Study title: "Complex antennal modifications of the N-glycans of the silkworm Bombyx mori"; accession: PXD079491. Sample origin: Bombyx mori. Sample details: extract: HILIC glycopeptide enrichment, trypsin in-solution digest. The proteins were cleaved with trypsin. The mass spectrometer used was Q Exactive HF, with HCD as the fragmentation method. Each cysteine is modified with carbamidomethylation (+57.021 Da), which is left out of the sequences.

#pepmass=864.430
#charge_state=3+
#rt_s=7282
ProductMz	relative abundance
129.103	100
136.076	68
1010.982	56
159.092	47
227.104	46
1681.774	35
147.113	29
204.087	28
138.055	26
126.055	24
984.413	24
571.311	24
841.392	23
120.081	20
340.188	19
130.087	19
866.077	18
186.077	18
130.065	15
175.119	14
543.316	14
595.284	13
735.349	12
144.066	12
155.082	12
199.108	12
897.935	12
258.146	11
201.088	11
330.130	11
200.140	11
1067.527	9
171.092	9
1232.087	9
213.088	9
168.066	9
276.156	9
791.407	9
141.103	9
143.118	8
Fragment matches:
- 129.103: y1-H2O
- 130.087: y1-NH3
- 136.076: imm. Y
- 147.113: y1
- 200.140: b2
- 258.146: y2-H2O
- 276.156: y2
- 330.130: internal-AEE
- 340.188: internal-ELP
- 543.316: a5
- 571.311: b5
- 735.349: y11++
- 841.392: y13++
- 897.935: y14++
- 1010.982: y16++
- 1067.527: y17++
- 1232.087: y20++
- 1681.774: y13
Best match: KAEELPEIPDYERPDLEQYEK, probable
Modified residues: none
Formula: C115H175N27O41
Explained intensity: 55%
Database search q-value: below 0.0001
Source protein: Hemolin (A0A8R2M820)
Organism: Bombyx mori
Order not shown by the fragments: P6-E7, P9-D10, Y11-Y19